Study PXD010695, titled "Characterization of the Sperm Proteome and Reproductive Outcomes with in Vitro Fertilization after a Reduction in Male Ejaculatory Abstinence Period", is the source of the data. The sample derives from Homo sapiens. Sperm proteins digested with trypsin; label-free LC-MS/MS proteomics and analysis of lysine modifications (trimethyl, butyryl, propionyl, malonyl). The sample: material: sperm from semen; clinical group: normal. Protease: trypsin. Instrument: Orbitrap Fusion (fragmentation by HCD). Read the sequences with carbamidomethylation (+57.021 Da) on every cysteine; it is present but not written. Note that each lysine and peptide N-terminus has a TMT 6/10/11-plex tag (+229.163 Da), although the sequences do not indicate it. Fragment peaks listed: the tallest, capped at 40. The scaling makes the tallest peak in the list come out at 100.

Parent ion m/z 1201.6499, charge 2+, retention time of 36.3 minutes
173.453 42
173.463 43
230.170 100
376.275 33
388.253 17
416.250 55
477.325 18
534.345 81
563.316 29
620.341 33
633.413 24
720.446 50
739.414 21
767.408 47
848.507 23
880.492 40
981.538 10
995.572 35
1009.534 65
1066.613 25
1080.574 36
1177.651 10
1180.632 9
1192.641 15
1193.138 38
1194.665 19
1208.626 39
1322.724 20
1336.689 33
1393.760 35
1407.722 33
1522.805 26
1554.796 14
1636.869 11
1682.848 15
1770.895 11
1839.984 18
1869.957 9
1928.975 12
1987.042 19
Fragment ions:
  376.275 y1 +K
  477.325 y2 +T
  534.345 y3 +G
  633.413 y4 +V
  720.446 y5 +S
  848.507 y6 +Q
  995.572 y7 +F
  1066.613 y8 +A
  1194.665 y9 +Q
  1322.724 y10 +Q
  1393.760 y11 +A
  1522.805 y12 +E
  1839.984 y15 +GFL
  1987.042 y16 +F
  416.250 b1 +W
  563.316 b2 +F
  620.341 b3 +G
  767.408 b4 +F
  880.492 b5 +L
  1009.534 b6 +E
  1080.574 b7 +A
  1208.626 b8 +Q
  1336.689 b9 +Q
  1407.722 b10 +A
  1554.796 b11 +F
  1682.848 b12 +Q
  1177.651 y9-NH3
  388.253 a1
  739.414 a4
  981.538 a6
  1180.632 a8
  1192.641 prec-H2O^2
  1193.138 prec-NH3^2
  230.170 cleaved tag
Match: WFGFLEAQQAFQSVGTK - 99%
Elemental formula: C108[13C]8H170N24[15N]2O29
Calculated monoisotopic mass: 2401.2836 Da
Mass error: +0.7 ppm
Cleavages seen: 16 of 16
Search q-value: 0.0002
From protein: Bifunctional glutamate/proline--tRNA ligase (EPRS1, P07814)
Organism: Homo sapiens
Order not fixed by the main ion series: none